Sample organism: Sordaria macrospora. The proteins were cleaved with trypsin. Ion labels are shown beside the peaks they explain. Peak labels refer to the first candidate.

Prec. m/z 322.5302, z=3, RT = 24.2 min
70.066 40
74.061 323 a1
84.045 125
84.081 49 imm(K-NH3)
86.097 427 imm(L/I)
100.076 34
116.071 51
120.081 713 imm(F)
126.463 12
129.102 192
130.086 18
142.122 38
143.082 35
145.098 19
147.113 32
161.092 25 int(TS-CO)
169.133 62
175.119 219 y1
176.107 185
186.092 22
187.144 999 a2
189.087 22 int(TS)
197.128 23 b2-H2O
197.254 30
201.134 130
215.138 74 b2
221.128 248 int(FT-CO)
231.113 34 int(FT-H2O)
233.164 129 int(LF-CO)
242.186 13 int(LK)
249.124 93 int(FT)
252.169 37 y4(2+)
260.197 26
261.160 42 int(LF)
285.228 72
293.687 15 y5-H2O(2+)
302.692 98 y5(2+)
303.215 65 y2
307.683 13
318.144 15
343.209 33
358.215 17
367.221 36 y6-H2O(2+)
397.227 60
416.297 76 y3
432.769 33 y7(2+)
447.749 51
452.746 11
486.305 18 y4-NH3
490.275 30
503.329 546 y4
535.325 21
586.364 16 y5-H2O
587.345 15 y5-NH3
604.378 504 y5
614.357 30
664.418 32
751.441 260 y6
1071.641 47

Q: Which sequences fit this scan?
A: TLFTSLKR
Match probability: 0.99

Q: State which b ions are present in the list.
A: b2.

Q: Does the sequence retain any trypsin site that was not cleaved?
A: 1, namely after K7.

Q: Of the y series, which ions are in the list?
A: y1, y2, y3, y4, y5, y6 and y7.